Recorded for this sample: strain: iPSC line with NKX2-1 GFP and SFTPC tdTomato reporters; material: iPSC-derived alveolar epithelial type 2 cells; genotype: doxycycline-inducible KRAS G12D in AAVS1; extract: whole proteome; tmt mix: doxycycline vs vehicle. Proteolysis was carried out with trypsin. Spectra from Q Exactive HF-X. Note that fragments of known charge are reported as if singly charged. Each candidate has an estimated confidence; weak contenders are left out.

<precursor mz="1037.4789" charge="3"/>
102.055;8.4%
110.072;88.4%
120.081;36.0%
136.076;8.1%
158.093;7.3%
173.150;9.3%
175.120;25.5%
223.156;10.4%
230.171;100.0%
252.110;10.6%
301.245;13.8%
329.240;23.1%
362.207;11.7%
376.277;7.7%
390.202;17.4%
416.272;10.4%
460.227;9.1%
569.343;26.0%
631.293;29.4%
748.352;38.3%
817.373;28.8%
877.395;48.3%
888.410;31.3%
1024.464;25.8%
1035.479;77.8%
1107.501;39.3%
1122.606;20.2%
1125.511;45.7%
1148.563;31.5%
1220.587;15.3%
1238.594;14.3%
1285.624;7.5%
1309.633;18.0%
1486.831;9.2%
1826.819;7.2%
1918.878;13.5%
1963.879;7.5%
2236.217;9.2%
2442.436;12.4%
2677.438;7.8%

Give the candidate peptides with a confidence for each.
{"[TMT6plex]-VSC[Carbamidomethyl]GDEFTIAATDDNHIFAWGNGGNGR": "confident, 99%"}

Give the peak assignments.
tag ion = 230.171 | imm(H) = 110.072 | y10 = 1035.479 | b6 = 877.395 | b8 = 1125.511 | b8-H2O = 1107.501 | b5 = 748.352 | imm(F) = 120.081 | y11 = 1148.563 | y9 = 888.410 | y7 = 631.293 | y8 = 817.373 | b7 = 1024.464 | y1 = 175.120 | b1 = 329.240 | b10 = 1309.633 | b9-H2O = 1220.587 | b9 = 1238.594 | a1 = 301.245 | int(FTI) = 362.207 | int(NH) = 252.110 | b2 = 416.272 | y5 = 460.227 | imm(E) = 102.055 | y12 = 1285.624 | y1-NH3 = 158.093